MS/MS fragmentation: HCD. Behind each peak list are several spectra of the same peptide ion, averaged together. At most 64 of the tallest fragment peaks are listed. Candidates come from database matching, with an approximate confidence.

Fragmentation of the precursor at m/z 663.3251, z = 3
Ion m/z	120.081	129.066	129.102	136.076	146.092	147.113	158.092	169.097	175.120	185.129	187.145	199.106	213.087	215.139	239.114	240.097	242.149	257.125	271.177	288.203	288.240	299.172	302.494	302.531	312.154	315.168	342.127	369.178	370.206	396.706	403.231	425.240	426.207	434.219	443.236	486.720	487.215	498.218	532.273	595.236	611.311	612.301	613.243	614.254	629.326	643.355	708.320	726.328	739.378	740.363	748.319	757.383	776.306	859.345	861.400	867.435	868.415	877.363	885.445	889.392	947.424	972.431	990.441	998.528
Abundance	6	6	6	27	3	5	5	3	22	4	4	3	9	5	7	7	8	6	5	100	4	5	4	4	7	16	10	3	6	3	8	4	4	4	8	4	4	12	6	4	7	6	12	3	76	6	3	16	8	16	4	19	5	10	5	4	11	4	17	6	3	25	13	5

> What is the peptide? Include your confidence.
IPDVGEDYTLQQPEDIR (0.99)

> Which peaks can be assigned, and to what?
136.076 is imm(Y); 158.092 is y1-NH3; 175.120 is y1; 187.145 is TL-CO internal; 213.087 is PD internal; 215.139 is TL internal; 242.149 is LQ internal; 257.125 is QQ internal; 271.177 is y2-NH3; 288.203 is y2; 312.154 is PDV internal; 315.168 is y5^2+; 342.127 is PED internal; 369.178 is PDVG internal; 370.206 is LQQ internal; 403.231 is y3; 425.240 is b4; 434.219 is y7-H2O^2+; 498.218 is PDVGE internal; 532.273 is y4; 611.311 is b6; 612.301 is y5-NH3; 613.243 is PDVGED internal; 614.254 is PDVGED internal M+1; 629.326 is y5; 708.320 is b7-H2O; 726.328 is b7; 739.378 is y6-H2O; 740.363 is y6-NH3; 757.383 is y6; 861.400 is a8; 867.435 is y7-H2O; 868.415 is y7-NH3; 885.445 is y7; 889.392 is b8; 972.431 is b9-H2O; 990.441 is b9; 998.528 is y8

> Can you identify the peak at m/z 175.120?
The ion observed at m/z 175.120 is y1. It represents the last residue (R), charge 1+.

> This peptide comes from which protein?
Uncharacterized protein YdhS (ydhS, P77148), residues 469 to 485.

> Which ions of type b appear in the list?
b4, b6, b7, b8 and b9.

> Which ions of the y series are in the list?
y1, y2, y3, y4, y5, y6, y7 and y8.